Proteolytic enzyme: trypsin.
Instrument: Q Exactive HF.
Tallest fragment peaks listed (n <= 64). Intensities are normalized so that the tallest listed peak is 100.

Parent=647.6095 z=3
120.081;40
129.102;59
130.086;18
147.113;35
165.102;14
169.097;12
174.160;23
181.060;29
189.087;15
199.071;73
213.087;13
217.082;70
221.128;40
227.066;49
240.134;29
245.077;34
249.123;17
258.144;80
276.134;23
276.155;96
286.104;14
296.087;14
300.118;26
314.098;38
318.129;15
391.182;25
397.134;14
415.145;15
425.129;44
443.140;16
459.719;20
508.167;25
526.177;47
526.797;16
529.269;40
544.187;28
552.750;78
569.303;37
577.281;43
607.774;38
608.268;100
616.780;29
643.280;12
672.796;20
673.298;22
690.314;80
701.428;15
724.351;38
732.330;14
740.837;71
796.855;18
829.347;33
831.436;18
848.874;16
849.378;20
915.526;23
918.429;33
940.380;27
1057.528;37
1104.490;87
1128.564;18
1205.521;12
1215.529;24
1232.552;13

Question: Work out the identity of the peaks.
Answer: 608.268: y11-NH3^2+, 276.155: y2, 1104.490: y10, 690.314: y12^2+, 258.144: y2-H2O, 552.750: y10^2+, 740.837: y13^2+, 217.082: a2, 129.102: y1-H2O, 227.066: b2-H2O, 577.281: y5, 221.128: internal-TF-CO, 120.081: imm. F, 314.098: b3-H2O, 607.774: y11-H2O^2+, 724.351: y6, 147.113: y1, 245.077: b2, 918.429: y8, 616.780: y11^2+, 544.187: b5-H2O, 300.118: internal-SET-H2O, 391.182: y3, 1215.529: y11-NH3, 276.134: internal-FQ, 849.378: y15^2+ M+1, 459.719: y8^2+, 130.086: y1-NH3, 249.123: internal-TF, 848.874: y15^2+, 443.140: b4-H2O, 318.129: internal-SET, 732.330: y13-NH3^2+, 1232.552: y11

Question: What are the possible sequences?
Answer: EDSETFQGEGHFSVDEK
Assignment confidence: secure
Runners-up: none in contention